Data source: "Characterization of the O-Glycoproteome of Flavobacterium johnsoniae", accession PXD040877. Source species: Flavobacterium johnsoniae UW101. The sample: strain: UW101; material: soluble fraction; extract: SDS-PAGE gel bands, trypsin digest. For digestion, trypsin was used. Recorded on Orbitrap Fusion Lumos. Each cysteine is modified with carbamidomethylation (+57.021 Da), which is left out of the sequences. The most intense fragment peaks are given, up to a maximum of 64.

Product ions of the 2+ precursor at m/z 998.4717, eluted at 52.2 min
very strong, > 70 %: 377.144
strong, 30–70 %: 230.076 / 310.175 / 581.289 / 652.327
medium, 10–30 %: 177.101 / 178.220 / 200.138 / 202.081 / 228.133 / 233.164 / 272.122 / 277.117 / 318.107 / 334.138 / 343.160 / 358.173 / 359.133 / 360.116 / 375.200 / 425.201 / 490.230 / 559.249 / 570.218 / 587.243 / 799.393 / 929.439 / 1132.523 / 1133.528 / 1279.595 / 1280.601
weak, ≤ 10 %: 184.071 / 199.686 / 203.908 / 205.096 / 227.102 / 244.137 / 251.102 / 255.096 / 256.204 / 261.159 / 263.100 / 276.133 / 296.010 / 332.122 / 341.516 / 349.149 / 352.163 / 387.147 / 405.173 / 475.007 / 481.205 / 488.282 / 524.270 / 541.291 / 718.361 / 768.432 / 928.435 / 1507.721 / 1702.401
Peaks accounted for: y2 +YK (310.18), y3 +D (425.20), y4 +V (524.27), y5 +G (581.29), y6 +A (652.33), y7 +F (799.39), y8 +E (928.44), y10 +GF (1132.52), y11 +F (1279.60), b2 +ND (230.08), b3 +F (377.14), b4 +L (490.23), b3-H2O (359.13), b3-NH3 (360.12), b5-NH3 (587.24), a2 (202.08), a3 (349.15), internal FG-CO (177.10), internal LN-CO (200.14), internal FG (205.10), internal LN (228.13), internal FL-CO (233.16), internal FL (261.16), internal DF (263.10), internal GVD (272.12), internal FAG (276.13), internal FE (277.12), internal GFE (334.14), internal AGVD (343.16), internal FGF (352.16), internal FLN (375.20), internal EFAG (405.17), internal FGFE (481.21), internal FLNL (488.28), y10 M+1 (1133.53), y11 M+1 (1280.60)
Top candidate: NDFLNLFGFEFAGVDYK [99%]
PTMs: none; Chemical formula: C96H130N20O27; Explained intensity: 77%; Bond coverage: 12 of 16; Source protein: Enoyl-[acyl-carrier-protein] reductase [NADH] (fabV, A5FE91); Order not shown by the fragments: N1-D2, N5-L6, G8-F9, Y16-K17